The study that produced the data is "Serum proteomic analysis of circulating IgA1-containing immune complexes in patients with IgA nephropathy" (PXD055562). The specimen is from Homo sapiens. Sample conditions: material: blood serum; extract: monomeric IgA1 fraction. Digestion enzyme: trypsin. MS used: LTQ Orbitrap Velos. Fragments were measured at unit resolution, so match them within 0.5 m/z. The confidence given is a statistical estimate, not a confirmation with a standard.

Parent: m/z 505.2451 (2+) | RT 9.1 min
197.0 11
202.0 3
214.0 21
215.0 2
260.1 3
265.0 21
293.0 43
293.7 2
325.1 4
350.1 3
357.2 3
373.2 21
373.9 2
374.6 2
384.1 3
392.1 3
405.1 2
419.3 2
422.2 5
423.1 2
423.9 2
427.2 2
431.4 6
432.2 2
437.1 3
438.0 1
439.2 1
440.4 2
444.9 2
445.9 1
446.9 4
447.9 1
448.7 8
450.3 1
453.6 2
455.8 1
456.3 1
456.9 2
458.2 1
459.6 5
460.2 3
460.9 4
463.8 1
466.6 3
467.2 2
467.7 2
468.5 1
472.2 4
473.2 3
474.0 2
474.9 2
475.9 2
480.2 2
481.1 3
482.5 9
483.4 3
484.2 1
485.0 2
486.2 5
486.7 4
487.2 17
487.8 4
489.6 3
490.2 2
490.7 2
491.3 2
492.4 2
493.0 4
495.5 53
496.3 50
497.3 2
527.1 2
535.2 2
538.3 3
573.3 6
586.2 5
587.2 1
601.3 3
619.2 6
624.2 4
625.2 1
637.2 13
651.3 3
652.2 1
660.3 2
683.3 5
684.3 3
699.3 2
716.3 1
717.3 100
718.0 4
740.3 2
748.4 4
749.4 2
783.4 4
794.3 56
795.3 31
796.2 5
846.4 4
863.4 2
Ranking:
1) YEGSTVPEK, probability 99%
Formula: C44H68N10O17; Intensity explained: 34%; Backbone bonds with an ion: 7 of 8; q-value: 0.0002; Protein match: Haptoglobin (HP, P00738); Location: 313-321; Species: Homo sapiens; Specificity: one end was not made by the enzyme; Residues whose order the peaks leave open: P7-E8
Peaks accounted for:
265.0  a2
293.0  b2
350.1  b3
373.2  y3
437.1  b4
472.2  y4
538.3  b5
573.3  y5
619.2  b6-H2O
637.2  b6
660.3  y6
717.3  y7
846.4  y8
863.4  b8